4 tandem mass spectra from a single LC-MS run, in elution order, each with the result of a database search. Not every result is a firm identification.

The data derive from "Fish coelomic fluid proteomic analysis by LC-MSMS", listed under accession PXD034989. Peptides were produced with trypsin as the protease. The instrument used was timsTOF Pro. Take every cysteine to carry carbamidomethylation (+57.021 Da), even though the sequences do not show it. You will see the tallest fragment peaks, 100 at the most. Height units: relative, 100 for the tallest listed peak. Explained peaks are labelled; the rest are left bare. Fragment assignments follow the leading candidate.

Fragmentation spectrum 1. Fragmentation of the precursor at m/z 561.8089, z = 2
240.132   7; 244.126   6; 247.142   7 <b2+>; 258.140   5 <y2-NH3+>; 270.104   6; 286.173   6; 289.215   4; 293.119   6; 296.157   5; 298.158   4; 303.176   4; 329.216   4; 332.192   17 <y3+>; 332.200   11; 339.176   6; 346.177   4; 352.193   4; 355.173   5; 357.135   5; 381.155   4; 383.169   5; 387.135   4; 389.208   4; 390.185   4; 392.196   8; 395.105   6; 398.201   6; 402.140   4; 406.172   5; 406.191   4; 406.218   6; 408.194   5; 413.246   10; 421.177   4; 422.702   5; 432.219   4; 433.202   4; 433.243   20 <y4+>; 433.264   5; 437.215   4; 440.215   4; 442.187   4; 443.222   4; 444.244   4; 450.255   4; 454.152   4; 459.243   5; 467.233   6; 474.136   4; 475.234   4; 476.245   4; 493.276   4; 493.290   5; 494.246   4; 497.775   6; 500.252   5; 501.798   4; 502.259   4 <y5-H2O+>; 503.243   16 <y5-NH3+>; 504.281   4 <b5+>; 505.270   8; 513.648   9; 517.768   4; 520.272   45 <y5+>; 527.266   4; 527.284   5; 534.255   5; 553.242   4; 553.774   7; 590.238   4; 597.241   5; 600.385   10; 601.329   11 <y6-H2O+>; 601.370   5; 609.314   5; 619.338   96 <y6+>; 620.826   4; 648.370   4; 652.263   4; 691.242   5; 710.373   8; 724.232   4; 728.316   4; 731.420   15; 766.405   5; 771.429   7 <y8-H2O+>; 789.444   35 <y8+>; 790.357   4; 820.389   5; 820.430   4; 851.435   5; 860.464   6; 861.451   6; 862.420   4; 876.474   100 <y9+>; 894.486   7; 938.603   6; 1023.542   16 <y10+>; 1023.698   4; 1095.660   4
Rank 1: VFSGIVSTGQK [confident]
Precursor mass error: -4.3 ppm
Precursor neutral mass: 1121.603 Da
Order not shown by the fragments: G4-I5, G9-K11

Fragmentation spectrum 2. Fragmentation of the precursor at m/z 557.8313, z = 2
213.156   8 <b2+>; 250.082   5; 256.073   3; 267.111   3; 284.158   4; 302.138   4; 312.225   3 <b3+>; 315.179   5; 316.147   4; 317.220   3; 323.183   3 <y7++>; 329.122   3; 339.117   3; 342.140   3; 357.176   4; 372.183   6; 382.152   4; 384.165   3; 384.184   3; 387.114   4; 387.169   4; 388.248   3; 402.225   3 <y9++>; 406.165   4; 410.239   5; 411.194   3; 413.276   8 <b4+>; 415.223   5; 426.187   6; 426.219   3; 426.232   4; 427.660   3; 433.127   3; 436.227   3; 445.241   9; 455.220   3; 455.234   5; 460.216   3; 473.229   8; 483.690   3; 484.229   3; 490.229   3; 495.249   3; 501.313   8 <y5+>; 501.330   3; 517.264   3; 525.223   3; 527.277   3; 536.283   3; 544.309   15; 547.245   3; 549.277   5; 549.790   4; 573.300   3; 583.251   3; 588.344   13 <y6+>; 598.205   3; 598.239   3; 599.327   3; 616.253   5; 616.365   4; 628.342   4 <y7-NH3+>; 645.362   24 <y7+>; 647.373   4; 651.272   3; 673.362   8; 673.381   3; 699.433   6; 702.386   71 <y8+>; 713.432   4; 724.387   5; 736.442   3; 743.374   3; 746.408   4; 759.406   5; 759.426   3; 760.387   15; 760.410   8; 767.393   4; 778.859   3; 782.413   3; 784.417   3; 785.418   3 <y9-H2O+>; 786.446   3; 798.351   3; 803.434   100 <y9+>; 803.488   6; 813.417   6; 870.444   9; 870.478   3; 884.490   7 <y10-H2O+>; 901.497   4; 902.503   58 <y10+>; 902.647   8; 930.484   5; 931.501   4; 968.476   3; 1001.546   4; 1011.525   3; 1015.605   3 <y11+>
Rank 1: VLVTGGSGLVGR [probable]
Precursor mass error: -2.3 ppm
Precursor neutral mass: 1113.648 Da
Order not shown by the fragments: G8-R12

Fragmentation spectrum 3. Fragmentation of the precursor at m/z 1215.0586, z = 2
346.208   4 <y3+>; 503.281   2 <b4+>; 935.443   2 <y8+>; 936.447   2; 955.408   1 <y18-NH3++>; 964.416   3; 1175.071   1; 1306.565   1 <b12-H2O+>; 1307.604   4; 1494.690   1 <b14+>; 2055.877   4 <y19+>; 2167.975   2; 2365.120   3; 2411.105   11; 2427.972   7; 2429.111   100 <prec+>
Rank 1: FIIEGM(ox)EETGSNGLDDM(ox)IVAQK [possible]
Precursor neutral mass: 2428.103 Da

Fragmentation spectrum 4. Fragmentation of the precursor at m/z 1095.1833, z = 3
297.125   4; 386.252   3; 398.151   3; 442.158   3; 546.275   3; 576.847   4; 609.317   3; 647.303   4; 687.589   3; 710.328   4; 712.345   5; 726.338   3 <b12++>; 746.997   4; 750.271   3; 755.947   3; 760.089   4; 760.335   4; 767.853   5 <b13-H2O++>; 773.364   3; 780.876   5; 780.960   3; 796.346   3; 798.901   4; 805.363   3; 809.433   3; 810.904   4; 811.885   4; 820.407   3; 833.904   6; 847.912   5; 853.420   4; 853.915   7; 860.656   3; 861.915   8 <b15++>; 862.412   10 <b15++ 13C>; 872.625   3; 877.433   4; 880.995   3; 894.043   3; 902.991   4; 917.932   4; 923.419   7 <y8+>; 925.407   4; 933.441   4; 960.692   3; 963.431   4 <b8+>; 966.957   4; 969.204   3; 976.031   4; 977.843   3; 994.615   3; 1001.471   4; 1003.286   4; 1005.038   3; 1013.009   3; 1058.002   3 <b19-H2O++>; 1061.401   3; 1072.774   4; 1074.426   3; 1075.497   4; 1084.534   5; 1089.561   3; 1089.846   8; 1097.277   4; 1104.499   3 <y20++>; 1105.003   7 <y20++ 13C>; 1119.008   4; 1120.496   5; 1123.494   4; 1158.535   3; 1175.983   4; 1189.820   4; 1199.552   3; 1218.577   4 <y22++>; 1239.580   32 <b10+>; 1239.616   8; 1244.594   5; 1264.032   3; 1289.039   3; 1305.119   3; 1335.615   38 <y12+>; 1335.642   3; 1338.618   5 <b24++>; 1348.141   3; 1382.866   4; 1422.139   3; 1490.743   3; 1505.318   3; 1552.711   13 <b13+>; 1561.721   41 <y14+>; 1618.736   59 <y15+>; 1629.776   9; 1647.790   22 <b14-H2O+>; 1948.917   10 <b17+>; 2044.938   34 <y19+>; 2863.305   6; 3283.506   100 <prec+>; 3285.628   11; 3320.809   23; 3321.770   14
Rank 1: KSDLFQEDLYPDTIGPEPSVEADEWFAGK [probable]
Precursor mass error: +1.1 ppm
Precursor neutral mass: 3282.528 Da
Order not shown by the fragments: K1-E7, P11-D12, P16-E17, P18-E21, A22-E24, W25-K29